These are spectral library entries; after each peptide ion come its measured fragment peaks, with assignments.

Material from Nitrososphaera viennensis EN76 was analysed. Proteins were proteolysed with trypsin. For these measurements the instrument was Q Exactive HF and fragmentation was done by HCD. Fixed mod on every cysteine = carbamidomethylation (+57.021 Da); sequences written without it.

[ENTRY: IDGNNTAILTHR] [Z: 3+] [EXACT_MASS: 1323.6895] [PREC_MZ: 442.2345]
129.102 : 972
164.081 : 3708
169.133 : 5591
173.128 : 1786
175.118 : 3647 (y1)
183.112 : 792
192.076 : 1798
197.128 : 4790
201.123 : 1578 (a2)
219.115 : 1285
229.117 : 866 (b2)
262.150 : 731
296.196 : 1344
299.133 : 853
312.177 : 1021 (y2)
391.188 : 787
392.736 : 10000
395.189 : 2507
401.193 : 3647
406.179 : 864
411.850 : 879
413.223 : 2715 (y3)
489.276 : 3599
490.257 : 881
496.745 : 728
497.244 : 933
505.751 : 1138
513.780 : 1182
526.307 : 4329 (y4)
577.825 : 738
588.344 : 7998
606.343 : 7339
637.328 : 1987
639.391 : 4331 (y5)
682.312 : 1406
687.412 : 5615
690.378 : 875
710.429 : 3093 (y6)
784.465 : 2452
811.476 : 1439 (y7)
Probability correct: 99%

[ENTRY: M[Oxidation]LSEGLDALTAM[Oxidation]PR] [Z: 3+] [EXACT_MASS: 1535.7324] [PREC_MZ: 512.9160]
143.118 : 478
145.096 : 457
157.133 : 526
169.133 : 925
175.118 : 818 (y1)
187.071 : 477 (EG internal)
197.128 : 497 (b2-CH4SO)
215.138 : 490 (LT internal)
217.081 : 541 (SE internal)
233.131 : 3152 (a2)
255.144 : 1218 (y2-NH3)
261.126 : 1926 (b2)
272.171 : 2076 (y2)
274.102 : 816 (SEG internal)
296.149 : 622 (y5++)
326.170 : 459
348.158 : 519 (b3)
379.203 : 540 (y7-H2O++)
419.206 : 1495 (y3)
426.244 : 1820 (y4-CH4SO)
436.717 : 422 (y8-H2O++)
484.202 : 418
490.242 : 4387 (y4)
502.212 : 671
516.209 : 507 (b5-H2O)
527.292 : 5879 (y5-CH4SO)
534.221 : 1447 (b5)
591.290 : 10000 (y5)
640.376 : 1079 (y6-CH4SO)
647.303 : 443 (b6)
686.365 : 808 (y6-H2O)
698.332 : 431 (b7-CH4SO)
704.374 : 1836 (y6)
711.412 : 517 (y7-CH4SO)
762.331 : 2905 (b7)
769.372 : 758 (b8-CH4SO)
775.406 : 412 (y7)
815.360 : 889 (b8-H2O)
833.369 : 1438 (b8)
872.428 : 699 (y8-H2O)
Probability correct: 99%